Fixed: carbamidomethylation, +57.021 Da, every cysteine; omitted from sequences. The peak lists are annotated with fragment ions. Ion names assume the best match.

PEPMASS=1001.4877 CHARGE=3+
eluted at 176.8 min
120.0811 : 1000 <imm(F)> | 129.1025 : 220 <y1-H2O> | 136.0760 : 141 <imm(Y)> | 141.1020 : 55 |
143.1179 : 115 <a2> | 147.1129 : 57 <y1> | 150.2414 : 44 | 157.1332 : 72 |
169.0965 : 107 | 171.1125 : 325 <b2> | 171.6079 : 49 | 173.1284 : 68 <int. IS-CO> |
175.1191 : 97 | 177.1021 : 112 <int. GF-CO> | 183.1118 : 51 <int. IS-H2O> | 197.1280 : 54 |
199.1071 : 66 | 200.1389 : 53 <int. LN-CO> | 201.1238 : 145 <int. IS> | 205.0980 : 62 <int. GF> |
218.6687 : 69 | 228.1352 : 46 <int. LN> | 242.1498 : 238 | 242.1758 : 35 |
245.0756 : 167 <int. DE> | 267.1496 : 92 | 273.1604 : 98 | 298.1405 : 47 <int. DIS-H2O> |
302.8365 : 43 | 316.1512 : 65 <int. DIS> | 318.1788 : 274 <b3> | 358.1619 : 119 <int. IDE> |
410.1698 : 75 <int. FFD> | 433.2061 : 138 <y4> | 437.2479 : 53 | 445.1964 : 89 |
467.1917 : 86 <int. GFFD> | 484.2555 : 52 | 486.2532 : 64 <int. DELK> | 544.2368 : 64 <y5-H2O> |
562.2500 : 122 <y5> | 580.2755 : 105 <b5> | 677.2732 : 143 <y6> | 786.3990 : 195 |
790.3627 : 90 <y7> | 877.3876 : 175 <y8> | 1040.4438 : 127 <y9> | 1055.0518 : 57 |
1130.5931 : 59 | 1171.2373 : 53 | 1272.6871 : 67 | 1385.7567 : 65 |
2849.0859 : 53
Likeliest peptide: LGFFDISIDELKDELNLYSIDEDGNK
Match confidence: 0.90
PTMs: none | Formula: C134H204N30O48 | Calculated mass: 3001.4444 Da | Precursor error: -1.1 ppm | Share of listed intensity explained: 70% | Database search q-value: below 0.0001 | Protein match: Pi protein (Replication initiation protein) (pir, B1VJ94) | Observed mass: 3001.441 Da

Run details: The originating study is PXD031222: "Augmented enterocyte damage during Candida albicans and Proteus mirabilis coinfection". The study's record names Candida albicans and Proteus mirabilis HI4320. Sample details: strain: HI4320; medium: KBM cell culture medium; treatment: none (unconditioned medium); time: 5 h. Protease used: trypsin. The mass spectrometer was Q Exactive HF.